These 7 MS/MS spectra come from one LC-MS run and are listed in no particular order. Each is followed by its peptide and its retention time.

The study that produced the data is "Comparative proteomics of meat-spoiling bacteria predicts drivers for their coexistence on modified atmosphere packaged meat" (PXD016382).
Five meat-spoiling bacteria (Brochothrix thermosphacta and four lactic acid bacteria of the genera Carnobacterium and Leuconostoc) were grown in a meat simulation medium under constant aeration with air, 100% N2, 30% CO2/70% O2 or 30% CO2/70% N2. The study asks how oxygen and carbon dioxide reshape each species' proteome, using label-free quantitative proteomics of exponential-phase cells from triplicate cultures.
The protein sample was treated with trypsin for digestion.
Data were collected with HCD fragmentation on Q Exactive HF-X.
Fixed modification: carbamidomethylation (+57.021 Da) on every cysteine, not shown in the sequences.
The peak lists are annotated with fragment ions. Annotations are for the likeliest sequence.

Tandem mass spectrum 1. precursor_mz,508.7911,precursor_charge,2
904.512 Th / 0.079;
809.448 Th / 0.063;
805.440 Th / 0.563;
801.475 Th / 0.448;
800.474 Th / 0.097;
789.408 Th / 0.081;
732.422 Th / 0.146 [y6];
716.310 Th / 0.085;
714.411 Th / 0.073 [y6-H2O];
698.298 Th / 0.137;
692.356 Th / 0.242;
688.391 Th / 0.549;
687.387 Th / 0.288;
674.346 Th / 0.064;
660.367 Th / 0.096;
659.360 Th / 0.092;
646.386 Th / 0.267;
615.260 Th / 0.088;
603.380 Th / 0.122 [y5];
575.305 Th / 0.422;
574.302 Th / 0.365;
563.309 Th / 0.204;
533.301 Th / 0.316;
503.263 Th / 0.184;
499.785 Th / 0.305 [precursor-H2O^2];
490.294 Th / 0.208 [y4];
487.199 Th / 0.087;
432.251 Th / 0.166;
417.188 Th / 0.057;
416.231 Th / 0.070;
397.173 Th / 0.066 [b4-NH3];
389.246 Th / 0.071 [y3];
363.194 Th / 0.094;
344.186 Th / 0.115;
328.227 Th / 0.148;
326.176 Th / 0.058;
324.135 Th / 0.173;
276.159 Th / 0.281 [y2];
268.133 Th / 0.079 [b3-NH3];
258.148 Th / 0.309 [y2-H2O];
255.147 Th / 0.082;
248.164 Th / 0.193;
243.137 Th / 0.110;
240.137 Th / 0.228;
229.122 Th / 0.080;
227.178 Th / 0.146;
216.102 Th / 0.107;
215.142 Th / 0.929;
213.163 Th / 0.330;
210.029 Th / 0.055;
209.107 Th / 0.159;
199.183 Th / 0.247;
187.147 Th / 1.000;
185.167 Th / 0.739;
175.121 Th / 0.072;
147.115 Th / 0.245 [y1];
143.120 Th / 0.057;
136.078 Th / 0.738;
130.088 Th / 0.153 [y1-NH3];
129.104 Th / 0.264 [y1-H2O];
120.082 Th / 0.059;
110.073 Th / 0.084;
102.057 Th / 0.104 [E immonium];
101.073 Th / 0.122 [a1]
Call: QGVEITIEK
Confidence in the match: near certain
Other possibilities: none close
Likely co-fragmented peptide: AHDYQTYLTGVEK, 3+, precursor 508.92. Ions: 209.107 b2; 324.135 b3; 432.251 y4; 487.199 b4; 533.301 y5; 615.260 b5; 646.386 y6; 716.310 b6; 809.448 y7
Eluted at 39.2 min

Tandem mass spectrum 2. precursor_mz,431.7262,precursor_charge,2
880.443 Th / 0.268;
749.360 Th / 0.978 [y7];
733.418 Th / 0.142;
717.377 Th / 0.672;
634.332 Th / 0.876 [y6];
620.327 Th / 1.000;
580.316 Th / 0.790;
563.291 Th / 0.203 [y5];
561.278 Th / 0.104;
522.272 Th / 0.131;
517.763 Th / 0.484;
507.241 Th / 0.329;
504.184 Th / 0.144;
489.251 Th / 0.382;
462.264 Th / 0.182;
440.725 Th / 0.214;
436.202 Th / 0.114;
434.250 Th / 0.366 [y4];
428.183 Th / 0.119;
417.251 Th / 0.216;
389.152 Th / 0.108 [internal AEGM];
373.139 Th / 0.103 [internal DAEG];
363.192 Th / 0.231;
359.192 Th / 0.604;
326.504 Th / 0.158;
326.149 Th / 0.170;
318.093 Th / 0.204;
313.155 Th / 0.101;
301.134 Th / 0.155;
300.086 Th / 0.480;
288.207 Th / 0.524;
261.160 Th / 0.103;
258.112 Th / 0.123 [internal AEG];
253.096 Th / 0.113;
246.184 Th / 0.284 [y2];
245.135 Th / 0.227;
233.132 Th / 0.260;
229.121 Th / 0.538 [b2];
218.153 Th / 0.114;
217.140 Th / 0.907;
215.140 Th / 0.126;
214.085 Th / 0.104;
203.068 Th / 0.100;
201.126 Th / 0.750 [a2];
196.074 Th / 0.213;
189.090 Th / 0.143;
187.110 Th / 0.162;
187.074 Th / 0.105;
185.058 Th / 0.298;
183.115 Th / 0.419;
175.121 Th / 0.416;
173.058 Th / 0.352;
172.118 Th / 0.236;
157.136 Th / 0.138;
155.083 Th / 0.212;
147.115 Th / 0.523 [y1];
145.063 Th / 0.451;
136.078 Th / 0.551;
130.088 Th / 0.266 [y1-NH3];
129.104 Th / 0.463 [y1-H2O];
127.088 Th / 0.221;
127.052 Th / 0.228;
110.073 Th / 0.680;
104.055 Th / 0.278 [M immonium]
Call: LDAEGMVK
Confidence in the match: near certain
Other possibilities: none close
Likely co-fragmented peptide: DGSGPYHYELR, 3+, precursor 431.87. Ions: 173.058 b2; 175.121 y1; 288.207 y2; 417.251 y3; 580.316 y4; 717.377 y5; 880.443 y6
Eluted at 35.5 min

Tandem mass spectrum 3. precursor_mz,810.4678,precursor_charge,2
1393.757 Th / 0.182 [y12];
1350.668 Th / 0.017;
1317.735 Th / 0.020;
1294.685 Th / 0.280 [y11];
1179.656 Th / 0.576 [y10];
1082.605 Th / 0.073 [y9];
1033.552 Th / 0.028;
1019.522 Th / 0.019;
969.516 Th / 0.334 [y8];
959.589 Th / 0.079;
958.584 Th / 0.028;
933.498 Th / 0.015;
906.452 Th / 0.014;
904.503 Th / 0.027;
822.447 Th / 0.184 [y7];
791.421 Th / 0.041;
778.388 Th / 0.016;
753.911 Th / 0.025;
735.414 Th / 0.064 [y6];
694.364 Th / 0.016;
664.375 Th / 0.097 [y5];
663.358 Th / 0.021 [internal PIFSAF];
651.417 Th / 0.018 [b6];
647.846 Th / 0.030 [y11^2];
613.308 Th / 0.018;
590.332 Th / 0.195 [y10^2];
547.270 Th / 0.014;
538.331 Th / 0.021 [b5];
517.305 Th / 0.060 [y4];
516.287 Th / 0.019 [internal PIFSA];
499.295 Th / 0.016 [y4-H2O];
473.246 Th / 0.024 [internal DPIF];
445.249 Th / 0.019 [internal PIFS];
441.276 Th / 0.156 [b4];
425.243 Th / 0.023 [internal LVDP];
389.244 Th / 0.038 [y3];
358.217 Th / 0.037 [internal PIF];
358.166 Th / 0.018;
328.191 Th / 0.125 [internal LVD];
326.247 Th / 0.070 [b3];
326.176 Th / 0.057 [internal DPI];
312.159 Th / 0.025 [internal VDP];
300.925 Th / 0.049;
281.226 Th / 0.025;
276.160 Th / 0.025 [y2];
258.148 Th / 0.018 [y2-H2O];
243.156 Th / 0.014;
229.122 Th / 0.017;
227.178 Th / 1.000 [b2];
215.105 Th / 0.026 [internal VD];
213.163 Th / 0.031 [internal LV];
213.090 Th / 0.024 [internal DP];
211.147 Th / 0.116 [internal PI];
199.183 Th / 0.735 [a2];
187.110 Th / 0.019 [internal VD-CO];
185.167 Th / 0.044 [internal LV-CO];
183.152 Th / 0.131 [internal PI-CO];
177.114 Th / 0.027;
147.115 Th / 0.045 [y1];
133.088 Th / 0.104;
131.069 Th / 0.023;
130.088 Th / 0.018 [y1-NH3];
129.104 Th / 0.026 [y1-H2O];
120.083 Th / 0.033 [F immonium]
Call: ILVDPIFSAFQLEK
Confidence in the match: very likely
Other possibilities: IIVDPIFSAFQIEK, long shot
I/L variants: identical fragment masses.
Eluted at 65.7 min

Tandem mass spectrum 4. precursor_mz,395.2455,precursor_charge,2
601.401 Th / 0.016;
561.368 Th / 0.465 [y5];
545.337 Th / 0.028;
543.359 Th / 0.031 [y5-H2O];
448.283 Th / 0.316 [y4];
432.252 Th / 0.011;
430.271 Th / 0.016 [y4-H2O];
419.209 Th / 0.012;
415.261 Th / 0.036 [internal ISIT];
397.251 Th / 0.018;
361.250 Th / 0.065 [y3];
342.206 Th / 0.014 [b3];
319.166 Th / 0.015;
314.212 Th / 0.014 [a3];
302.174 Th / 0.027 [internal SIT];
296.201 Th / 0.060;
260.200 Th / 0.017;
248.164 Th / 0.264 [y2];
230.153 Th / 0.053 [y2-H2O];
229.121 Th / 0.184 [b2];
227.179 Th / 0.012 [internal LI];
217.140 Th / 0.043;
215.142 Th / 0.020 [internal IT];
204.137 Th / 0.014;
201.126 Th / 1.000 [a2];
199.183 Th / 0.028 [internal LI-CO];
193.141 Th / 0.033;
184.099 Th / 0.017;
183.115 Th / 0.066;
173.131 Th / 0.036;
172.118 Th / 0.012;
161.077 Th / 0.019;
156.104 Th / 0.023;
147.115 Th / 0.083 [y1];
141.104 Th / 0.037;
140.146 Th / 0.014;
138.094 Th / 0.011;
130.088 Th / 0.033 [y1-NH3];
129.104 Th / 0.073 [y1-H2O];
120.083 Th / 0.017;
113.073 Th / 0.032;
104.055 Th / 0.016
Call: DLISITK
Confidence in the match: near certain
Other possibilities: none close
Eluted at 43.0 min

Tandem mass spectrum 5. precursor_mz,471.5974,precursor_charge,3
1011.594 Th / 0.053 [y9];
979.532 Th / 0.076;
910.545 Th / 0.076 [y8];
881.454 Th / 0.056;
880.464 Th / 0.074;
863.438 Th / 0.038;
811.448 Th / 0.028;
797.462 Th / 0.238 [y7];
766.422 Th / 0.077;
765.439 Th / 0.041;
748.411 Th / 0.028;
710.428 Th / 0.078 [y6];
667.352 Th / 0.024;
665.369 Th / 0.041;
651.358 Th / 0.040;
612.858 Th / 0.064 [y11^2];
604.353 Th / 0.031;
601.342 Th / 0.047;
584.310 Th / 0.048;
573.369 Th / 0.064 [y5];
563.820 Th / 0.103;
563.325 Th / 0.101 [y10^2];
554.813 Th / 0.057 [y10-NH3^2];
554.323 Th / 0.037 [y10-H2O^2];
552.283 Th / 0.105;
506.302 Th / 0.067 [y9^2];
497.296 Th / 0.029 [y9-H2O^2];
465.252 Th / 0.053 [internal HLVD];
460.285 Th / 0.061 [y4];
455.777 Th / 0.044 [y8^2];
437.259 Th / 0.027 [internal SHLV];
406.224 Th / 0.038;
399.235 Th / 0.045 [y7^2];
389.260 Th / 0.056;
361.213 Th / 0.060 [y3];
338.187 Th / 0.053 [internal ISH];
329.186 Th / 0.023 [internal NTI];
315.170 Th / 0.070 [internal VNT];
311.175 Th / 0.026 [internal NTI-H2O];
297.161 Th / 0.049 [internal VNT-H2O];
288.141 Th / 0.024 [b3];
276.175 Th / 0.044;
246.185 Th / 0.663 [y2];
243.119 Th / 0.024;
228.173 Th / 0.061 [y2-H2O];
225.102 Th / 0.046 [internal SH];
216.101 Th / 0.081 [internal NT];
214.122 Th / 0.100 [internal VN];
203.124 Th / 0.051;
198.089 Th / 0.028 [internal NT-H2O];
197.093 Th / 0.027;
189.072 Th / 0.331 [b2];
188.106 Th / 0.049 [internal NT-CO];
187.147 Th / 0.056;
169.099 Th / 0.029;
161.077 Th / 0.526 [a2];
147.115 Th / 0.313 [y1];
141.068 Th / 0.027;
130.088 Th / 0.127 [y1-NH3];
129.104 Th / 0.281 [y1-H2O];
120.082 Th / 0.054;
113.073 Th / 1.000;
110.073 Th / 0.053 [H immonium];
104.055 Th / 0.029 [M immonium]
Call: GMVNTISHLVDVK
Confidence in the match: near certain
Other possibilities: none close
Eluted at 50.6 min

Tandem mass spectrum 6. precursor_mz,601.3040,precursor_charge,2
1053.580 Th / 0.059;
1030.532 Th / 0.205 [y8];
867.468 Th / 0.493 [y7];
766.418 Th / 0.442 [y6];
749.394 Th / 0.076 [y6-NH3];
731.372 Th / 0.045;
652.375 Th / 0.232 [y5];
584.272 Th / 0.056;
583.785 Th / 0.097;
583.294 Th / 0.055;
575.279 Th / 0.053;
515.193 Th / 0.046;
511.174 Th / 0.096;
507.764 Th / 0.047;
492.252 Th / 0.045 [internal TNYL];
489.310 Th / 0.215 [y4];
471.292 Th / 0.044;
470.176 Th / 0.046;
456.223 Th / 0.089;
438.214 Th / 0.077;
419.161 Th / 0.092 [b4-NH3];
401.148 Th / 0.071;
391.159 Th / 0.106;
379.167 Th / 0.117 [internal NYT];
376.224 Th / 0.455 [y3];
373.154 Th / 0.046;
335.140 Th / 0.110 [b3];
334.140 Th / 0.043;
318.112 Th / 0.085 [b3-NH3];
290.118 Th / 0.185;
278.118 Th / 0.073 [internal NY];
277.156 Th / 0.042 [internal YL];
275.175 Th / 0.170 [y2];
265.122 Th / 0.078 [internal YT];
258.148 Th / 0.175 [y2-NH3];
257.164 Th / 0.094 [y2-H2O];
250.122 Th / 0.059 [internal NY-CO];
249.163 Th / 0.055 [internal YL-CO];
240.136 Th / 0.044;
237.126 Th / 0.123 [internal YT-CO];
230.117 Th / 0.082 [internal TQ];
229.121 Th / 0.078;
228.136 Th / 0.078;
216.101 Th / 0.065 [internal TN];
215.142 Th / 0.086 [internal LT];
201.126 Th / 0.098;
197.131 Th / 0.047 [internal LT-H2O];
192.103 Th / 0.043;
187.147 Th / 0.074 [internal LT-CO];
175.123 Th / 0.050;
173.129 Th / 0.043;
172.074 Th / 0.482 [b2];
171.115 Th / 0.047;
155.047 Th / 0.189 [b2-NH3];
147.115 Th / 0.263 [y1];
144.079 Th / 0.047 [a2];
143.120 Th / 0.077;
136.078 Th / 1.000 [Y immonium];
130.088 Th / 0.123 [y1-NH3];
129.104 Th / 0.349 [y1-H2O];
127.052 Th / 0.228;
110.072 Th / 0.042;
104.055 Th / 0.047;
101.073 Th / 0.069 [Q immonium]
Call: GNYTNYLTQK
Confidence in the match: near certain
Other possibilities: none close
Eluted at 38.0 min

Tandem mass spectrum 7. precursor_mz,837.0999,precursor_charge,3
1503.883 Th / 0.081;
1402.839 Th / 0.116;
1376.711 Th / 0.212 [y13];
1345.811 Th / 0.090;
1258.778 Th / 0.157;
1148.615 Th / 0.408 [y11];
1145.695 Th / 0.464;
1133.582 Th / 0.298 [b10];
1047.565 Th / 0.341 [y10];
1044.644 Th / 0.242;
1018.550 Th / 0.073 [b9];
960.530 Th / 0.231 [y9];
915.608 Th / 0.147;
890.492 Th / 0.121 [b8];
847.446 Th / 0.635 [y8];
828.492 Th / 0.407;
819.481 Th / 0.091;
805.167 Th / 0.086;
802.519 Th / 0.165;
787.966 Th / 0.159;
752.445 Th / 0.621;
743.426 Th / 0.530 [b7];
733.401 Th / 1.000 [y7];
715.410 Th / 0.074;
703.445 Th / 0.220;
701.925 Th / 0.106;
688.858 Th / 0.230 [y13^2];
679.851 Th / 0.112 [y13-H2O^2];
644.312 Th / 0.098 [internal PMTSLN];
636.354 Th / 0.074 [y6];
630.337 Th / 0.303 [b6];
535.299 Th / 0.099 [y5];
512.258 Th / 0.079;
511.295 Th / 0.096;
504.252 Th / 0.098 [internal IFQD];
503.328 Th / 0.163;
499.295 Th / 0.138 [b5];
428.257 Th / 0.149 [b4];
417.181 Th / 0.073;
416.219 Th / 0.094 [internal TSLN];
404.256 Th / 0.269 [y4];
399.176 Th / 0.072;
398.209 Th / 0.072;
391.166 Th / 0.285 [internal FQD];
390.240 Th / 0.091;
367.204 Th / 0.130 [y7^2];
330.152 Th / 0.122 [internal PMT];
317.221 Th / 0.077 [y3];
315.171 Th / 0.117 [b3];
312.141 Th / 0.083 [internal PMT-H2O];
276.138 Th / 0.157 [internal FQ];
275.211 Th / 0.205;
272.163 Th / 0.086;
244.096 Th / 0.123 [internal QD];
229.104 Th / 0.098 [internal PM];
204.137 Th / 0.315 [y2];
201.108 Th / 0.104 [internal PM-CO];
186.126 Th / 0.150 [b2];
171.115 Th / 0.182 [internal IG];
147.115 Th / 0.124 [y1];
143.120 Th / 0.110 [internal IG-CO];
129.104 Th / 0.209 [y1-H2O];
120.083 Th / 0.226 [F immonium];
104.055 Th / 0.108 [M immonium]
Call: GKEIAMIFQDPMTSLNPTMSIGK
Confidence in the match: near certain
Other possibilities: none close
Eluted at 59.6 min